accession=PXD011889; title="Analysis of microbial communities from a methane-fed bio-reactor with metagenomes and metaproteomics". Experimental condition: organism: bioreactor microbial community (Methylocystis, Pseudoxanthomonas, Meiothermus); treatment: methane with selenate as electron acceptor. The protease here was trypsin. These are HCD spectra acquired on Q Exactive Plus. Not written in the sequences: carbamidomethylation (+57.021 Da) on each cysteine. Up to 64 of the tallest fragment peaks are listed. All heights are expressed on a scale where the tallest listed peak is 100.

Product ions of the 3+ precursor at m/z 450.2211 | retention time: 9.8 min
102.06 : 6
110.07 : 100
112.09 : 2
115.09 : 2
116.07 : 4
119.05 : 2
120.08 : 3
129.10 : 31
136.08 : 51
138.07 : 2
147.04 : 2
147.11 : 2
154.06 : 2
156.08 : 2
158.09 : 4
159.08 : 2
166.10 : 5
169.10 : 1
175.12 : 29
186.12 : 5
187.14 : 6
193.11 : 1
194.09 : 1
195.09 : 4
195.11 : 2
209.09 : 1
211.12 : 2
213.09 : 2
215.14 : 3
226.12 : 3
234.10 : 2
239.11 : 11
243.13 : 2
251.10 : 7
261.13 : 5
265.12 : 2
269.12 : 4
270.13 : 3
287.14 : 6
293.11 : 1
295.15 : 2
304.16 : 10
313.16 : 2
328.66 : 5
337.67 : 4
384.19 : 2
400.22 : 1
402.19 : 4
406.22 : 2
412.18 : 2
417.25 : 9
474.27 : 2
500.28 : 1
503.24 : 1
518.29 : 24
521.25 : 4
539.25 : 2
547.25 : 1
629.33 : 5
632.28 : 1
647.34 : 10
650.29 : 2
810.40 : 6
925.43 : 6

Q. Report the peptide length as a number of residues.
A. 11 residues long.

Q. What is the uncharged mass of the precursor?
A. Take the m/z, subtract 1.00728, multiply what remains by 3, and you get 1347.641 Da.

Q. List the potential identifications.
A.
1. HTGKDYETIER (confident)

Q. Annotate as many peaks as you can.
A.
  102.06 E immonium
  110.07 H immonium
  112.09 R-NH3 immonium
  136.08 Y immonium
  158.09 y1-NH3
  159.08 int(TG)
  175.12 y1
  186.12 int(GK)
  187.14 int(TI-CO)
  211.12 a2
  215.14 int(TI)
  239.11 b2
  243.13 int(IE)
  261.13 b5-H2O++
  265.12 int(YE-CO)
  270.13 b5++
  287.14 y2-NH3
  293.11 int(YE)
  304.16 y2
  400.22 y3-NH3
  406.22 b4-H2O
  417.25 y3
  500.28 y4-H2O
  518.29 y4
  521.25 b5-H2O
  539.25 b5
  629.33 y5-H2O
  647.34 y5
  810.40 y6
  925.43 y7

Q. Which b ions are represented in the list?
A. b2 and b5.

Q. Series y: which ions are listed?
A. y1, y2, y3, y4, y5, y6 and y7.

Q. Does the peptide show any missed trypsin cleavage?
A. Missed sites: 1, after K4.

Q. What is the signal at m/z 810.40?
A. The peak at m/z 810.40 is the ion y6, which here means the last 6 residues (YETIER), charge 1+.